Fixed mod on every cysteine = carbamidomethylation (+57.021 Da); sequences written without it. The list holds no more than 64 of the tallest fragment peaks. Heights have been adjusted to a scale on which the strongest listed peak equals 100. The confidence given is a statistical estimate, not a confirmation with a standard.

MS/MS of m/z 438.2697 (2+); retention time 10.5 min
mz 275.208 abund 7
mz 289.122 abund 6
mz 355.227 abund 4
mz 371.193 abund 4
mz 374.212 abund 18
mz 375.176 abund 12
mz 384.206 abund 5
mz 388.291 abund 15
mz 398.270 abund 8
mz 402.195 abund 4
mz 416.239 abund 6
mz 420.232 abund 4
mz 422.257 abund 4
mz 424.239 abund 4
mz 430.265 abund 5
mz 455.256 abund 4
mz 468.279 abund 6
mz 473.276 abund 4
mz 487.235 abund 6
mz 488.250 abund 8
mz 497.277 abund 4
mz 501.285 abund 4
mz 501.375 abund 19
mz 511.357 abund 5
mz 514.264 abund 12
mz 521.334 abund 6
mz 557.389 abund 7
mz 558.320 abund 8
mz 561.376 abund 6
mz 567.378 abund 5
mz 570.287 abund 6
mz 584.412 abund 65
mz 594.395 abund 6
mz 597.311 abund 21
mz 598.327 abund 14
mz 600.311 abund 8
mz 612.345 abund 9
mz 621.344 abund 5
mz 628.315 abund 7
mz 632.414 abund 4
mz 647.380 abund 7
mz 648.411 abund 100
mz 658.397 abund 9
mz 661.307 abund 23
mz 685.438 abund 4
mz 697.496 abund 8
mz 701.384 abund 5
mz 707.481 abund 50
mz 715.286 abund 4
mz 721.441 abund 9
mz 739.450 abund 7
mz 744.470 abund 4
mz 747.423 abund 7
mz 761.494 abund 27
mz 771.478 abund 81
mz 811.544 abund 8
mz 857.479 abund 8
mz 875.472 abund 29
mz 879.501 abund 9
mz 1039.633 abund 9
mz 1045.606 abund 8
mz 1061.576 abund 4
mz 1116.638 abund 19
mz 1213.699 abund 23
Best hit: NIM(ox)LLKK (0.99)
Formula: C39H74N10O10S
Precursor error: -7.0 ppm
Bonds covered: 5 of 6
Species: Mus musculus
Peak assignments:
- y2, 275.208
- y3, 388.291
- y4, 501.375
- y5, 648.411
- y6, 761.494
- b4, 488.250
- y5-CH4SO, 584.412
- y6-CH4SO, 697.496
- y6-NH3, 744.470
- int(IM(ox)L), 374.212

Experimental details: Source species: Mus musculus. The proteins were cleaved with trypsin. MS/MS acquired on timsTOF Pro.